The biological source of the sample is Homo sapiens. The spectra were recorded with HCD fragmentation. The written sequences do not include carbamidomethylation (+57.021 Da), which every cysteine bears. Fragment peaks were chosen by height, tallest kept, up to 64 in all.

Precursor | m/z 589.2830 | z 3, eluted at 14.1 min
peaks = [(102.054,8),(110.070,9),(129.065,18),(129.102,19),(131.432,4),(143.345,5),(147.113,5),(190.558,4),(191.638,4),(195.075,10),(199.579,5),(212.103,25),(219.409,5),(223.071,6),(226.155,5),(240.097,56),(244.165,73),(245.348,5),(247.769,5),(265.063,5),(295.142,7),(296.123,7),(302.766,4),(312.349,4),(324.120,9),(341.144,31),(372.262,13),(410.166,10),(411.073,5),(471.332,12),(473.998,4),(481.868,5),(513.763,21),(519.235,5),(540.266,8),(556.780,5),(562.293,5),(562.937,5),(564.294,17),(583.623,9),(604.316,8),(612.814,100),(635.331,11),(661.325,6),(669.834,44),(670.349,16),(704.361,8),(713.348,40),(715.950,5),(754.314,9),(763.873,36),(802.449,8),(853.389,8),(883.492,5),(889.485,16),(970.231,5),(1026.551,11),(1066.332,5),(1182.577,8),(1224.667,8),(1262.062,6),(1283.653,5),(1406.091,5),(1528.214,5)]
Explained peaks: immonium E (102.054) | immonium H (110.070) | y1-H2O (129.102) | y1 (147.113) | a2 (212.103) | b2-NH3 (223.071) | y2-H2O (226.155) | b2 (240.097) | y2 (244.165) | b3-NH3 (324.120) | b3 (341.144) | y3 (372.262) | b4-H2O (410.166) | y4 (471.332) | y9++ (513.763) | y10++ (564.294) | y11++ (612.814) | y12-NH3++ (661.325) | y12++ (669.834) | y13++ (713.348) | y14++ (763.873)
Best candidate: [-17.0265]-QQTSNPTHSSEDVKPK
Confidence: 0.99
Alternative assignments: none found
Chemical formula: C73H116N22O29
Precursor mass error: -0.4 ppm
Matched intensity: 65%
Bonds covered: 10 of 15
Neutral mass: 1764.827 Da
Order taken from the database: Q1-Q2, H8-D12